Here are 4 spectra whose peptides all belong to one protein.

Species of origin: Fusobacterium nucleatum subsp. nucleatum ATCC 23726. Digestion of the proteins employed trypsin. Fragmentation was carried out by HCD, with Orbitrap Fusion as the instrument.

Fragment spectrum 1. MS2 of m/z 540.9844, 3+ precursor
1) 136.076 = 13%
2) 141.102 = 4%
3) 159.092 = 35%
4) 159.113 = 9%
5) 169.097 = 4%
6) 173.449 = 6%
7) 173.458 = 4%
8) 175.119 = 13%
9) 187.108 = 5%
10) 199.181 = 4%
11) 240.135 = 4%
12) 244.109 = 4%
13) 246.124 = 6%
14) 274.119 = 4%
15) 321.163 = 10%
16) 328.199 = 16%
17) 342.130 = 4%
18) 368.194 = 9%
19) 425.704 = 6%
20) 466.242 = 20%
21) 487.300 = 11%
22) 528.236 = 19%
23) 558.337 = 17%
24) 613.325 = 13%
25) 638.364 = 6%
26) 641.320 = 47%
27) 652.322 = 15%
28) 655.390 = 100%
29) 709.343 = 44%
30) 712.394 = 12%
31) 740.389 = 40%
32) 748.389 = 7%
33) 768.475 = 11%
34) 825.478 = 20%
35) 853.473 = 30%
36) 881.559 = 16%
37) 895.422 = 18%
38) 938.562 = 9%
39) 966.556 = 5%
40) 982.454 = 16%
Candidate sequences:
- RC(+57.02)PNLVLLPAAQIR | confident
Assigned peaks: 655.390: y6 | 641.320: b5 | 740.389: b6 | 853.473: b7 | 825.478: a7 | 528.236: b4 | 558.337: y5 | 881.559: y8 | 328.199: y6^2 | 613.325: a5 | 175.119: y1 | 712.394: a6 | 768.475: y7 | 487.300: y4 | 321.163: b5^2 | 938.562: a8 | 368.194: int. PAAQ | 638.364: y6-17 | 966.556: b8 | 141.102: int. PA-28 | 240.135: int. PAA | 169.097: int. PA
Probable second peptide in the scan: VSWGWGAYR/2 at m/z 541.27, with 187.108: b2 | 466.242: y4 | 652.322: y5 | 709.343: y6 | 895.422: y7 | 982.454: y8

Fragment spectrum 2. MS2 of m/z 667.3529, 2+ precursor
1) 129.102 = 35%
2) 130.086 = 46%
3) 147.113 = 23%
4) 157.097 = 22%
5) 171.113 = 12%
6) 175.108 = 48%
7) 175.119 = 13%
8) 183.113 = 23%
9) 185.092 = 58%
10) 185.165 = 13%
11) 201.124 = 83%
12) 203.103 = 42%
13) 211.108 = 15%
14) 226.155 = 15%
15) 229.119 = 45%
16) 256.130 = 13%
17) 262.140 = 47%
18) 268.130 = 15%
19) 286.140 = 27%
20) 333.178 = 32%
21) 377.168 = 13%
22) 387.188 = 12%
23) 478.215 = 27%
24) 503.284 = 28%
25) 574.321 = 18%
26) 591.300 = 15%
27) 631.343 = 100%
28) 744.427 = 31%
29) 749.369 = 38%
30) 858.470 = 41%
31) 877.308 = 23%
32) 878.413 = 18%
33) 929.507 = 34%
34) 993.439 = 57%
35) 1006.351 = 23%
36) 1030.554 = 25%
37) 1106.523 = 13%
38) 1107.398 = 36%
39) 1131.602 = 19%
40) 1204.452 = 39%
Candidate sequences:
- TTTTANIGAGLADK | confident
Assigned peaks: 631.343: y7 | 185.092: b2-18 | 175.108: a2 | 262.140: y2 | 130.086: y1-17 | 203.103: b2 | 858.470: y9 | 129.102: y1-18 | 929.507: y10 | 333.178: y3 | 744.427: y8 | 503.284: y5 | 286.140: b3-18 | 1030.554: y11 | 147.113: y1 | 1131.602: y12 | 574.321: y6 | 387.188: b4-18 | 171.113: int. IG
Probable second peptide in the scan: EVINEGTLTDDK/2 at m/z 667.33, with 229.119: b2 | 377.168: y3 | 478.215: y4 | 591.300: y5 | 749.369: y7 | 878.413: y8

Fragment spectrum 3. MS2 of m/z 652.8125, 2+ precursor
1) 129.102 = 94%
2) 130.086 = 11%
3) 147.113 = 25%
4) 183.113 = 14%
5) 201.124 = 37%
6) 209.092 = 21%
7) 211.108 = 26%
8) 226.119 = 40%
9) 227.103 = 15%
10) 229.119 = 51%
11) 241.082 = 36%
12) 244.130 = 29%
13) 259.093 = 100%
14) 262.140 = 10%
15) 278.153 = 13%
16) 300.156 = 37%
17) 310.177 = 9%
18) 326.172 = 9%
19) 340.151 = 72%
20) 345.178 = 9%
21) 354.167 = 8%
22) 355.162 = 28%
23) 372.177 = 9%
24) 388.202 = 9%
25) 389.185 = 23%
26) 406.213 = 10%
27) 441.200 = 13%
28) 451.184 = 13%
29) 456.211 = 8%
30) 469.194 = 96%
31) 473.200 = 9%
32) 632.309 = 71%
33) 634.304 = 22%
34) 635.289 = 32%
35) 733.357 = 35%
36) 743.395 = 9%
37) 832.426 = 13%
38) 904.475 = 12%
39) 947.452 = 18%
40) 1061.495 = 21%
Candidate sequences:
- DKNDVTPEQMK | confident
Assigned peaks: 129.102: y1-18 | 632.309: y5 | 226.119: b2-18 | 733.357: y6 | 244.130: b2 | 355.162: int. PEQ | 147.113: y1 | 389.185: y3-17 | 1061.495: y9 | 947.452: y8 | 227.103: b2-17 | 832.426: y7 | 441.200: b8-18^2 | 278.153: y2 | 130.086: y1-17 | 406.213: y3 | 473.200: b4 | 388.202: y3-18 | 456.211: int. TPEQ

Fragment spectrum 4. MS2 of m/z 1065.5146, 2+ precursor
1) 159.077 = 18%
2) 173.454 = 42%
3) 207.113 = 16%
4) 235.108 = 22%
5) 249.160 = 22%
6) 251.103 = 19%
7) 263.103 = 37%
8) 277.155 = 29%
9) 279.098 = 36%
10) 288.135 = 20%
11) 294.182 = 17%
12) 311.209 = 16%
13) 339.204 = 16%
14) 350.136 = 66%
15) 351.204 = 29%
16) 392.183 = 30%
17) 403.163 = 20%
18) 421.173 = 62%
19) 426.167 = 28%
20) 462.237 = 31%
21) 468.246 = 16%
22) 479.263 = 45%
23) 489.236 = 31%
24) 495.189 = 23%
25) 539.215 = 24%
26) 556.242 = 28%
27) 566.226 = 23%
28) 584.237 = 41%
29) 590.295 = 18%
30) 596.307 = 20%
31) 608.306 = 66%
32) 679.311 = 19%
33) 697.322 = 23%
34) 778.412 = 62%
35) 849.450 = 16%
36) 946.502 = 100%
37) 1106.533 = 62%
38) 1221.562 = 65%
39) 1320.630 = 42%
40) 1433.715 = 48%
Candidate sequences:
- ASFDYILVDC(+57.02)PAGIEQGFK | confident
Assigned peaks: 946.502: y9 | 608.306: y5 | 350.136: int. SFD | 1221.562: y11 | 421.173: b4 | 1106.533: y10 | 778.412: y7 | 1433.715: y13 | 479.263: y4 | 1320.630: y12 | 584.237: b5 | 263.103: int. FD | 279.098: int. DY | 462.237: y4-17 | 392.183: int. DYI | 351.204: y3 | 277.155: y2-17 | 426.167: int. FDY | 556.242: a5 | 697.322: b6 | 566.226: b5-18 | 235.108: int. SF | 288.135: b3-18 | 403.163: b4-18 | 596.307: int. PAGIEQ | 679.311: b6-18 | 251.103: int. DY-28 | 590.295: y5-18 | 159.077: b2 | 294.182: y2 | 339.204: int. PAGI | 468.246: int. PAGIE | 207.113: int. SF-28 | 849.450: y8

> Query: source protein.
Septum site-determining protein MinD (minD, D5RC51).

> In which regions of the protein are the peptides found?
TTTTANIGAGLADK (18-31), RCPNLVLLPAAQIR (80-93), DKNDVTPEQMK (94-104), ASFDYILVDCPAGIEQGFK (112-130).

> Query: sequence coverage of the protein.
In residues: 58 of 264, or 22%.